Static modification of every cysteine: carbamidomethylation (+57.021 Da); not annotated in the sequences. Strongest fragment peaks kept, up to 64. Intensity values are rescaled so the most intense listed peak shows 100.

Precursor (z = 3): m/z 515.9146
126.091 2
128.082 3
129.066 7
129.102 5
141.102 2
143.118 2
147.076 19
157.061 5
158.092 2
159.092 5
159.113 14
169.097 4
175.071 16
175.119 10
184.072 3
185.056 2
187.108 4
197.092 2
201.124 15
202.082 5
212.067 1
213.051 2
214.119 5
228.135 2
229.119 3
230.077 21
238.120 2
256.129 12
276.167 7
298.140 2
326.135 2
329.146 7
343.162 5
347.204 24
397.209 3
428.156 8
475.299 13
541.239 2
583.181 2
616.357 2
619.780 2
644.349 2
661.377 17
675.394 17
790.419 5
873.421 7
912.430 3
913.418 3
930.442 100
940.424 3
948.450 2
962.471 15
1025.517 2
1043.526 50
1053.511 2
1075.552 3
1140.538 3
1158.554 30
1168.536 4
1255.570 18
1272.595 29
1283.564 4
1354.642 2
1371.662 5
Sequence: SSVNDIGD[Dehydrated]DWKATR
Estimated confidence: possible
Lower-ranked matches: SSVNDIGDD[Dehydrated]WKATR - possible
The peaks do not settle the modification site.
Protein: Avidin (AVD, P02701) | Location: 125-138 | Measured neutral mass: 1544.722 Da
Assignments, assuming the first:
126.091 2 ?
128.082 3 ?
129.066 7 ?
129.102 5 ?
141.102 2 ?
143.118 2 ?
147.076 19 a2
157.061 5 b2-H2O
158.092 2 y1-NH3
159.092 5 W immonium
159.113 14 SV-CO internal
169.097 4 SV-H2O internal
175.071 16 b2
175.119 10 y1
184.072 3 ?
185.056 2 D[Dehydrated]D-CO internal
187.108 4 SV internal
197.092 2 ?
201.124 15 DI-CO internal
202.082 5 ND-CO internal
212.067 1 ?
213.051 2 D[Dehydrated]D internal
214.119 5 VN internal
228.135 2 ?
229.119 3 DI internal
230.077 21 ND internal
238.120 2 ?
256.129 12 b3-H2O
276.167 7 y2
298.140 2 ?
326.135 2 ?
329.146 7 VND internal
343.162 5 NDI internal
347.204 24 y3
397.209 3 ?
428.156 8 ?
475.299 13 y4
541.239 2 ?
583.181 2 ?
616.357 2 ?
619.780 2 ?
644.349 2 y5-NH3
661.377 17 y5
675.394 17 ?
790.419 5 ?
873.421 7 y7
912.430 3 y8-H2O
913.418 3 y8-NH3
930.442 100 y8
940.424 3 ?
948.450 2 ?
962.471 15 ?
1025.517 2 y9-H2O
1043.526 50 y9
1053.511 2 ?
1075.552 3 ?
1140.538 3 y10-H2O
1158.554 30 y10
1168.536 4 ?
1255.570 18 y11-NH3
1272.595 29 y11
1283.564 4 ?
1354.642 2 y12-NH3
1371.662 5 y12

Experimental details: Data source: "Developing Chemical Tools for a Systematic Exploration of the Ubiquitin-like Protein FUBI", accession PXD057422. The sample was taken from Homo sapiens. Conditions of this sample: strain: HEK293T; material: cell lysate pulldown; extract: neutravidin affinity pulldown. The protease here was trypsin. The peptides were measured on Orbitrap Exploris 480. These are deconvoluted peaks, so an ion of higher charge, the precursor included, can appear at its 1+ m/z.